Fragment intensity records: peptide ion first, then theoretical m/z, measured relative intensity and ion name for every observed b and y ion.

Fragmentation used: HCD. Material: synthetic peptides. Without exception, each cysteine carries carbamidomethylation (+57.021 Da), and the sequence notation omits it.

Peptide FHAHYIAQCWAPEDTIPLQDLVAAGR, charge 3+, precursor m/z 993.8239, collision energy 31
175.119 33 y1
232.140 37 y2
285.135 54 b2
303.178 34 y3
351.201 6 y7++
356.172 32 b3
374.215 75 y4
420.711 11 b7++
473.283 47 y5
484.741 55 b8++
493.231 51 b4
520.298 54 y10++
564.756 60 b9++
586.367 158 y6
656.294 98 b5
657.795 19 b10++
693.314 39 b11++
701.394 80 y7
769.378 117 b6
797.925 14 y15++
829.453 87 y8
840.415 85 b7
914.399 16 b15++
942.537 42 y9
968.474 93 b8
1039.589 999 y10
1128.504 75 b9
1152.674 55 y11
1253.721 59 y12
1314.584 44 b10
1368.748 29 y13
1385.621 172 b11
1497.791 14 y14
1594.844 156 y15
1665.881 14 y16

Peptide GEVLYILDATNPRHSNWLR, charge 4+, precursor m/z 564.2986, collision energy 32
175.119 98 y1
187.071 257 b2
286.140 223 b3
399.224 32 b4
527.274 35 y13+++
527.279 35 b14+++
533.289 86 y8++
588.325 41 y4
590.310 53 y9++
619.324 59 y15+++
640.834 152 y10++
676.353 350 y11++
733.866 682 y12++
788.455 44 b7
790.408 999 y13++
790.415 999 b14++
846.950 408 y14++
928.482 257 y15++

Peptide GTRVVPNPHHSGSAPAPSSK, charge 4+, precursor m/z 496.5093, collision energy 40
147.113 206 y1
159.076 128 b2
234.145 192 y2
293.663 274 y6++
315.178 101 b3
321.177 117 y3
401.209 198 y9++
418.230 999 y4
489.267 247 y5
513.314 205 b5
548.294 106 b10++
586.320 255 y6
620.321 108 b12++
663.837 172 b13++
699.355 142 b14++
724.410 210 b7
958.522 137 b9

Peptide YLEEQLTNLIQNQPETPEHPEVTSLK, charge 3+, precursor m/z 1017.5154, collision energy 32
147.113 110 y1
260.197 82 y2
277.155 777 b2
347.229 146 y3
406.197 360 b3
448.277 243 y4
455.753 86 y8++
520.275 24 y9++
535.240 204 b4
547.345 104 y5
568.801 244 y10++
619.325 224 y11++
663.298 276 b5
676.388 35 y6
683.846 18 y12++
732.372 663 y13++
773.440 995 y7
776.383 145 b6
796.402 43 y14++
853.423 105 y15++
877.430 84 b7
910.499 261 y8
917.453 142 y16++
973.995 168 y17++
991.473 107 b8
1030.537 85 y18++
1039.542 46 y9
1087.558 180 y19++
1104.557 210 b9
1136.595 766 y10
1138.082 194 y20++
1194.624 93 y21++
1217.641 43 b10
1237.642 230 y11
1258.653 61 y22++
1323.174 41 y23++
1366.685 63 y12
1459.743 21 b12
1463.738 999 y13
1587.801 21 b13
1591.796 22 y14
1705.839 94 y15
1833.898 63 y16
1946.982 21 y17

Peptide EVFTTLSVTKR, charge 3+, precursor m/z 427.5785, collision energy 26
175.119 49 y1
202.634 10 y3++
229.118 96 b2
252.169 22 y4++
295.685 79 y5++
303.214 24 y2
352.227 174 y6++
402.751 609 y7++
404.262 113 y3
453.274 983 y8++
503.330 116 y4
526.809 999 y9++
576.343 21 y10++
590.362 445 y5
703.446 227 y6
804.494 176 y7
905.541 42 y8

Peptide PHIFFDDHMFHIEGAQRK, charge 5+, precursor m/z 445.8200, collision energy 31
147.113 62 y1
216.140 18 y3++
235.119 999 b2
251.658 23 y4++
267.824 8 y7+++
280.169 111 y5++
303.214 55 y2
313.510 39 y8+++
344.690 112 y6++
348.203 208 b3
362.533 18 y9+++
401.233 129 y7++
406.213 44 y10+++
451.900 74 y11+++
469.762 139 y8++
490.242 58 y12+++
495.271 86 b4
502.310 43 y4
505.230 69 b8++
528.584 96 y13+++
543.296 95 y9++
559.331 495 y5
570.750 30 b9++
577.607 108 y14+++
608.816 92 y10++
626.630 45 y15+++
642.340 16 b5
644.284 24 b10++
677.346 76 y11++
688.374 557 y6
712.814 19 b11++
734.859 37 y12++
757.367 32 b6
792.373 91 y13++
801.458 140 y7
865.907 33 y14++
872.394 35 b7
938.517 48 y8
1009.453 6 b8
1085.585 32 y9
1140.493 6 b9
1216.625 8 y10
1287.562 6 b10

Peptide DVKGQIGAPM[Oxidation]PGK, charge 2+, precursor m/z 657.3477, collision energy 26
147.113 47 y1
204.134 29 y2
215.103 43 b2
301.187 533 y3
343.198 63 b3
400.219 106 b4
448.222 24 y4
507.258 22 b10++
528.278 201 b5
545.275 371 y5
550.300 999 y11++
599.834 578 y12++
616.312 106 y6
641.362 355 b6
673.334 646 y7
698.383 49 b7
769.420 195 b8
786.418 290 y8
866.473 9 b9
914.476 86 y9
971.498 629 y10
1013.508 231 b10
1099.593 60 y11

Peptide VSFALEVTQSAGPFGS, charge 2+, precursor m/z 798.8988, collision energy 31
106.050 23 y1
163.071 76 y2
187.108 150 b2
310.140 171 y3
334.176 188 b3
405.213 298 b4
407.193 999 y4
464.214 926 y5
518.297 181 b5
535.251 209 y6
622.283 320 y7
647.340 493 b6
746.408 241 b7
750.342 98 y8
851.389 265 y9
975.515 88 b9
1062.547 74 b10
1079.500 64 y11
1190.605 98 b12

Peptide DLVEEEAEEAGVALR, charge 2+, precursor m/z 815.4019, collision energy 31
175.119 292 y1
229.118 999 b2
328.187 155 b3
359.240 293 y3
457.229 104 b4
515.330 254 y5
586.367 250 y6
715.410 340 y7
844.452 293 y8
915.489 512 y9
1044.532 361 y10
1173.575 445 y11
1302.617 601 y12
1401.686 103 y13

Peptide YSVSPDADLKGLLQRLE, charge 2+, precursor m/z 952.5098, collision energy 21
251.103 118 b2
350.171 89 b3
417.246 130 y3
437.203 298 b4
545.304 168 y4
628.372 73 y11++
649.283 310 b6
658.388 277 y5
720.320 52 b7
734.412 999 y13++
771.472 62 y6
777.928 864 y14++
822.441 254 b15++
827.462 398 y15++
828.494 584 y7
835.347 492 b8
870.978 181 y16++
878.983 622 b16++
948.431 85 b9
956.589 184 y8
1069.673 471 y9
1184.700 85 y10
1246.631 109 b12
1255.737 250 y11
1467.817 328 y13
1487.774 36 b14
1554.849 79 y14

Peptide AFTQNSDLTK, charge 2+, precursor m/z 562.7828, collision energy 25
147.113 71 y1
219.113 422 b2
248.160 108 y2
320.160 130 b3
361.245 62 y3
403.206 63 y7++
448.219 18 b4
453.730 694 y8++
476.271 42 y4
527.264 173 y9++
562.262 52 b5
563.304 215 y5
649.294 5 b6
677.346 465 y6
764.321 6 b7
805.405 307 y7
877.405 12 b8
906.453 999 y8
978.453 5 b9
1053.521 14 y9

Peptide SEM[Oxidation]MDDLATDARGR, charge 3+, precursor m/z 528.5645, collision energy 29
175.119 30 y1
217.082 278 b2
230.143 294 y4++
232.140 18 y2
287.656 10 y5++
338.180 35 y6++
364.117 95 b3
373.699 117 y7++
430.241 342 y8++
459.279 96 y4
487.754 357 y9++
545.268 647 y10++
610.788 999 y11++
684.306 845 y12++
746.390 9 y7
748.827 29 y13++

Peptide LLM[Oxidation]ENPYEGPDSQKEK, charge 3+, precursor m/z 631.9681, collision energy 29
147.113 367 y1
227.175 333 b2
416.214 143 y7++
444.725 413 y8++
509.246 112 y9++
617.296 431 b5
639.304 489 y11++
696.326 322 y12++
714.349 119 b6
760.847 413 y13++
831.421 300 y7
834.365 999 y14++
888.442 815 y8
890.907 150 y15++
1017.485 340 y9
1277.601 167 y11